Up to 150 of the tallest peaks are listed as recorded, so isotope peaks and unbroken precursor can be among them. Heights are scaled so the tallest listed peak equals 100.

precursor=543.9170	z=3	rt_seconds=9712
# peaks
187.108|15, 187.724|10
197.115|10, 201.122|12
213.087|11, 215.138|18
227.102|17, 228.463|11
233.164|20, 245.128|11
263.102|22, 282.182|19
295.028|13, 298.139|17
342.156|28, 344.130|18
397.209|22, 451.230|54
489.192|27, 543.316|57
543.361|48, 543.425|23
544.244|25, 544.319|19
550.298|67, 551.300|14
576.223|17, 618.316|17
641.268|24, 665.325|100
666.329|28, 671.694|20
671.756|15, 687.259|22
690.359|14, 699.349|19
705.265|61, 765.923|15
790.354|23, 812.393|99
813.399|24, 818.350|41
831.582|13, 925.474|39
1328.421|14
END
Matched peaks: y3+ +FER = 451.230; y4+ +V = 550.298; y5+ +D = 665.325; y6+ +F = 812.393; y7+ +L = 925.474; b3+ +HGF = 342.156; b4+ +M[+15.9949] = 489.192; b5+ +S = 576.223; b6+ +E = 705.265; b7+ +L = 818.350; b6-CH4SO+ = 641.268; b6-H2O+ = 687.259; b6-H2O++ = 344.130; a7+ = 790.354; internal FD = 263.102; y4+ iso1 = 551.300; y5+ iso1 = 666.329; y6+ iso1 = 813.399
Rank 1: HGFM[+15.9949]SELFDVFER
How sure: 99%
Lower-ranked matches: n/a
Mods: oxidation on M4
Precursor mass error: -0.1 ppm
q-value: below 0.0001
Protein's organism: Chlorobaculum tepidum
Precursor neutral mass: 1628.729 Da
Stretches of unproven order: H1-F3, F11-R13

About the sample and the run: Origin (species): Chlorobaculum tepidum TLS. Conditions of this sample: material: whole cell lysate; time: 40 hours post incubation. For digestion, trypsin was used. Fragmentation type: HCD.